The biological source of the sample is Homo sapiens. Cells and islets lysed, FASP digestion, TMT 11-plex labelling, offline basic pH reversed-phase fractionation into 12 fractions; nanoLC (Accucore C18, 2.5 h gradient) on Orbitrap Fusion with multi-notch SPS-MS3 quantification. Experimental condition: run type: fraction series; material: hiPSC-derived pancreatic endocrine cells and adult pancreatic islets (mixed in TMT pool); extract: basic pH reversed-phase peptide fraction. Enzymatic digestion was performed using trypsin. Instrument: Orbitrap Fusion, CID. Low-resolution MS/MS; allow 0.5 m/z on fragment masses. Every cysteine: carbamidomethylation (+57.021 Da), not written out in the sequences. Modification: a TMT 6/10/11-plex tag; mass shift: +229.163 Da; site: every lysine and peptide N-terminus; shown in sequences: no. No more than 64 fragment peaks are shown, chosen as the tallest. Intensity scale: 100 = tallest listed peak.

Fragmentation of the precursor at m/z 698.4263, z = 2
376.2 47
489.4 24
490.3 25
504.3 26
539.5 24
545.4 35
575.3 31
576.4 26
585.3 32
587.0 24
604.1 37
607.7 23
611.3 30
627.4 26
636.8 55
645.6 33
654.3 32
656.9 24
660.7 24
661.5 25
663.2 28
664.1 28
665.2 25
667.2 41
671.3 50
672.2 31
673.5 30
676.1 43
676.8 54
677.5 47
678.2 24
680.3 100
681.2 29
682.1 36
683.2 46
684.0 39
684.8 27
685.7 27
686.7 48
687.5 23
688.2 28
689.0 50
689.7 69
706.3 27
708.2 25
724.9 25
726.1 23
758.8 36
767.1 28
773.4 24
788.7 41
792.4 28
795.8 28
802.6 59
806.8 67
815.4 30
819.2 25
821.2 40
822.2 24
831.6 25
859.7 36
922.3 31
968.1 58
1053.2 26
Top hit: LMAYLAGAK
Probability correct: 90%
Other candidates: -
Modified residues: only the fixed ones | Calculated mass: 1394.8361 Da | Intensity explained: 12% | From protein: PAX-interacting protein 1 (PAXIP1, Q6ZW49) | Location: 726-734 | Stretches of unproven order: L1-M2, G7-A8
Fragment matches: 376.2 y1 | 504.3 y3 | 545.4 b3 | 575.3 y4 | 689.7 p-18^2+ | 708.2 b4 | 922.3 y7